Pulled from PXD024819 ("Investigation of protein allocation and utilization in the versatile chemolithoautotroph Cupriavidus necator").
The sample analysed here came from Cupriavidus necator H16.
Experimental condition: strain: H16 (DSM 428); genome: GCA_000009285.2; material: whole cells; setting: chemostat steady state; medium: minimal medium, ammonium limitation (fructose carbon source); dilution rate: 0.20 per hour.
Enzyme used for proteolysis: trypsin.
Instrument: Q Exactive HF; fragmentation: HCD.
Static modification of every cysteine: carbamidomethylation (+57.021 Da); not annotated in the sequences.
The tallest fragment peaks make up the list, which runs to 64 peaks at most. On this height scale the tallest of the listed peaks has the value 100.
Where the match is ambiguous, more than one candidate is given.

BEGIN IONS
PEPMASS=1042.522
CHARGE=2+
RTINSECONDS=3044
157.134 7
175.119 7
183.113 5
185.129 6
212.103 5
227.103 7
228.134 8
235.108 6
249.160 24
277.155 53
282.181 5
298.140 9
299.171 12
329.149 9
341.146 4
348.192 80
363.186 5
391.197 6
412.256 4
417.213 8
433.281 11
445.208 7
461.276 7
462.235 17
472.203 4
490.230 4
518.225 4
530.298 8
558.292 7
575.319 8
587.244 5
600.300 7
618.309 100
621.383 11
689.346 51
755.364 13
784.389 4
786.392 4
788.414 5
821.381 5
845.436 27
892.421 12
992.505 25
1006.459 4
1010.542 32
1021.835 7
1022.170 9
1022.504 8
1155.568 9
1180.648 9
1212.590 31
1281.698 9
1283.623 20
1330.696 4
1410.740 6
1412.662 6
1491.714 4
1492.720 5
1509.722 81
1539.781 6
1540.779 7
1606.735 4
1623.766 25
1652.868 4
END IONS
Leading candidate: LYAINPEAGYFGVAPGTSEK (0.99)
PTMs: none
Chemical formula: C96H142N22O30
Calculated monoisotopic mass: 2083.0262 Da
Matched intensity: 77%
Backbone bonds with an ion: 14 of 19
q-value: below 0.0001
Neutral mass: 2083.029 Da
Residues whose order the peaks leave open: L1-Y2, P15-T17, S18-K20
Explained peaks:
m/z 363.19: y3
m/z 618.31: y6
m/z 689.35: y7
m/z 788.41: y8
m/z 845.44: y9
m/z 992.51: y10
m/z 1155.57: y11
m/z 1212.59: y12
m/z 1283.62: y13
m/z 1412.66: y14
m/z 1509.72: y15
m/z 755.36: y15++
m/z 1623.77: y16
m/z 277.16: b2
m/z 348.19: b3
m/z 461.28: b4
m/z 575.32: b5
m/z 600.30: y6-H2O
m/z 1491.71: y15-H2O
m/z 1606.74: y16-NH3
m/z 558.29: b5-NH3
m/z 784.39: b7-NH3
m/z 249.16: a2
m/z 433.28: a4
m/z 157.13: internal AI-CO
m/z 185.13: internal AI
m/z 212.10: internal NP
m/z 227.10: internal PE
m/z 228.13: internal IN
m/z 235.11: internal YA
m/z 298.14: internal PEA
m/z 299.17: internal AIN
m/z 341.15: internal NPE
m/z 462.24: internal YAIN
m/z 472.20: internal PGTSE
m/z 518.23: internal PEAGY
m/z 1492.72: y15-H2O M+1